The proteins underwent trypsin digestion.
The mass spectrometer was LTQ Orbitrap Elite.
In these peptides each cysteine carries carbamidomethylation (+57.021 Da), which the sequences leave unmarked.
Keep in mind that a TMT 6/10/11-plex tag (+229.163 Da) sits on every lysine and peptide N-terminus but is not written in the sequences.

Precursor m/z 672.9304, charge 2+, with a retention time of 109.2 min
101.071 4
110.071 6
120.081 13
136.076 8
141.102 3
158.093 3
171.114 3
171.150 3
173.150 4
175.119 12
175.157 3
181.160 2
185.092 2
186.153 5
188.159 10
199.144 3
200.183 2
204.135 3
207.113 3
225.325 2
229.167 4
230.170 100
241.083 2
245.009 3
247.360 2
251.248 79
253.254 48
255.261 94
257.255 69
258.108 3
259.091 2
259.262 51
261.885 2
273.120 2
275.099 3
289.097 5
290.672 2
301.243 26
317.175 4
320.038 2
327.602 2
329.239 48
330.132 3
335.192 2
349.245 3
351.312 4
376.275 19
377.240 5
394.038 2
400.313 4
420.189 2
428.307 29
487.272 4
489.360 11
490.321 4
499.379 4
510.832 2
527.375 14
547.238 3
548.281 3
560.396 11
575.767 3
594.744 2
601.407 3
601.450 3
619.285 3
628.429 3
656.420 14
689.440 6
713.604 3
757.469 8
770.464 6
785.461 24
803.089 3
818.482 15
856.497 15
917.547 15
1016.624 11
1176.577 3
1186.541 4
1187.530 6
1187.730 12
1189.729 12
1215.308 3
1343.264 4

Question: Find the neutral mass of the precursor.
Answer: With 1.00728 as the proton mass, (m/z − 1.00728) × 2 = 1343.846 Da.

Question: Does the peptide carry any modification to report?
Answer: No modification to report.

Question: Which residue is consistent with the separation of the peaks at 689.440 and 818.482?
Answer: The step is 129.042; glutamate (E) has residue mass 129.043 and matches it.

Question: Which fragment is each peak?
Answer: 376.275 is y1, 489.360 is y2, 560.396 is y3, 689.440 is y4, 818.482 is y5, 917.547 is y6, 1016.624 is y7, 329.239 is b1, 428.307 is b2, 527.375 is b3, 656.420 is b4, 785.461 is b5, 856.497 is b6, 301.243 is a1, 400.313 is a2, 499.379 is a3, 757.469 is a5, 330.132 is internal EEA, 230.170 is cleaved tag

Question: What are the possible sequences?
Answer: VVVEEALK (confidence 0.99)

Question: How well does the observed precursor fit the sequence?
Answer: Calc. m/z 672.9288, error +2.4 ppm.

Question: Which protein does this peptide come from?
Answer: Uncharacterized protein (MGAL_10B024051, A0A8B6H8Q8), residues 54 to 61.

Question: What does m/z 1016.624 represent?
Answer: m/z 1016.624, ion y7, the last 7 residues (VVEEALK), charge 1+.